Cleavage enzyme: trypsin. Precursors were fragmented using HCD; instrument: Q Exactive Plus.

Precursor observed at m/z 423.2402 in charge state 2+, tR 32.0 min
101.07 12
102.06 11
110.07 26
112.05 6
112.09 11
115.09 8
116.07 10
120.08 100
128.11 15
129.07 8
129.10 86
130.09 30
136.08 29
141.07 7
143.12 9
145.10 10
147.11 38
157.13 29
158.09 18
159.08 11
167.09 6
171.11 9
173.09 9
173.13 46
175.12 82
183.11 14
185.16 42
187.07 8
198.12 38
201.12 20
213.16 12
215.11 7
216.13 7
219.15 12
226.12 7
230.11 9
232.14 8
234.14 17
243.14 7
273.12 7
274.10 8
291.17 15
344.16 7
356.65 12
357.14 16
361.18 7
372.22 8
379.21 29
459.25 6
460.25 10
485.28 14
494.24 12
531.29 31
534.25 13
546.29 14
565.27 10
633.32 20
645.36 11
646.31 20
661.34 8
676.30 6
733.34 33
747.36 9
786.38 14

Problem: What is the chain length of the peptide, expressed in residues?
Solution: Its length is 9 residues.

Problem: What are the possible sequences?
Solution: LVVGADGSK, 98%

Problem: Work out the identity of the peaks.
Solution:
- y1-H2O, 129.10
- y1-NH3, 130.09
- y1, 147.11
- a2, 185.16
- b2, 213.16
- y2-H2O, 216.13
- y5-H2O^2+, 230.11
- y2, 234.14
- y3, 291.17
- y6, 534.25
- y7, 633.32